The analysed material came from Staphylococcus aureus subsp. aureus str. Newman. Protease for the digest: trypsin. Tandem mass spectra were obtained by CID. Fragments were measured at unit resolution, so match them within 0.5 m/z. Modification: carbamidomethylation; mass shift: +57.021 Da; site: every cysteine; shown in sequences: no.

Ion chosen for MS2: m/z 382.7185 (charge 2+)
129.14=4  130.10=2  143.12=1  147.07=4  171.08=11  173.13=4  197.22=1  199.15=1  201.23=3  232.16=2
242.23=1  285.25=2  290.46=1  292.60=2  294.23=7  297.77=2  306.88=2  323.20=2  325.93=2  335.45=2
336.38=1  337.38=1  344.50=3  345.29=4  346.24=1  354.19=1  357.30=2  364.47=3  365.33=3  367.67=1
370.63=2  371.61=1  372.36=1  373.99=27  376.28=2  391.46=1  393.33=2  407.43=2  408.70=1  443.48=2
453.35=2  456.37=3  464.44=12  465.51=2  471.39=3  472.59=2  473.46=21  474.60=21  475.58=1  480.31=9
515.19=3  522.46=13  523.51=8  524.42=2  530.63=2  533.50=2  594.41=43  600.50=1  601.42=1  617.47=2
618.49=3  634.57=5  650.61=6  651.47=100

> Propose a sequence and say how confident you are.
IGNSVFK
Confidence: 99%
Competing matches: none

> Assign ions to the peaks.
129.14: y1-H2O, 147.07: y1, 171.08: b2, 294.23: y2, 373.99: parent-H2O++, 376.28: y3-NH3, 393.33: y3, 471.39: b5, 480.31: y4, 594.41: y5, 618.49: b6, 651.47: y6

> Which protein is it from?
Uncharacterized protein (NWMN_0948, A0A0H3KFN5), residues 15 to 21.